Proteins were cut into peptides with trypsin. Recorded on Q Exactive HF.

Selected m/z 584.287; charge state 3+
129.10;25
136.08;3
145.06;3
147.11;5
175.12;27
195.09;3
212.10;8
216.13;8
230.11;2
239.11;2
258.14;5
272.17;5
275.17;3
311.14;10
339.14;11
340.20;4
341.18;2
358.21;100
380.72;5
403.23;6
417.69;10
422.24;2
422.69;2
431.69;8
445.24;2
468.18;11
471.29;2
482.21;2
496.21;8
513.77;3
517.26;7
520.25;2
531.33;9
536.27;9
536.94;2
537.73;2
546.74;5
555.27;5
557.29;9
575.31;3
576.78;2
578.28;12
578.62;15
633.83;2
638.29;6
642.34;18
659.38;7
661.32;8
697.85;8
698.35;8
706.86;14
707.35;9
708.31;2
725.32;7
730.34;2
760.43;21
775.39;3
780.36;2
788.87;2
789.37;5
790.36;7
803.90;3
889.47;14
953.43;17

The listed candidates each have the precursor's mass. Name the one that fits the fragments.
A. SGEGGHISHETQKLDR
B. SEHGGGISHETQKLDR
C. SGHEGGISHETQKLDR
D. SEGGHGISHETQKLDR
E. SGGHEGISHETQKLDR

SGGHEGISHETQKLDR, listed as E. Count the b and y ions that match: 18 for A, 18 for B, 20 for C, 18 for D and 23 for E.

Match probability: 99%
Peak assignments: 145.06 (b2), 175.12 (y1), 195.09 (internal GH), 212.10 (internal TQ-H2O), 230.11 (internal TQ), 258.14 (internal GIS), 311.14 (a4), 339.14 (b4), 340.20 (internal TQK-H2O), 358.21 (internal TQK), 380.72 (y6 2+), 403.23 (y3), 422.69 (b9-H2O 2+), 431.69 (b9 2+), 445.24 (y7 2+), 468.18 (b5), 471.29 (internal TQKL), 496.21 (b10 2+), 513.77 (y8 2+), 517.26 (y13 3+), 531.33 (y4), 536.27 (y14 3+), 537.73 (b11-H2O 2+), 546.74 (b11 2+), 555.27 (y15 3+), 557.29 (y9 2+), 578.28 (p-H2O 3+), 578.62 (p-NH3 3+), 633.83 (y11-NH3 2+), 638.29 (b7), 642.34 (y11 2+), 659.38 (y5), 697.85 (y12-H2O 2+), 698.35 (y12-NH3 2+), 706.86 (y12 2+), 725.32 (b8), 760.43 (y6), 775.39 (y13 2+), 780.36 (b15-NH3 2+), 788.87 (b15 2+), 803.90 (y14 2+), 889.47 (y7)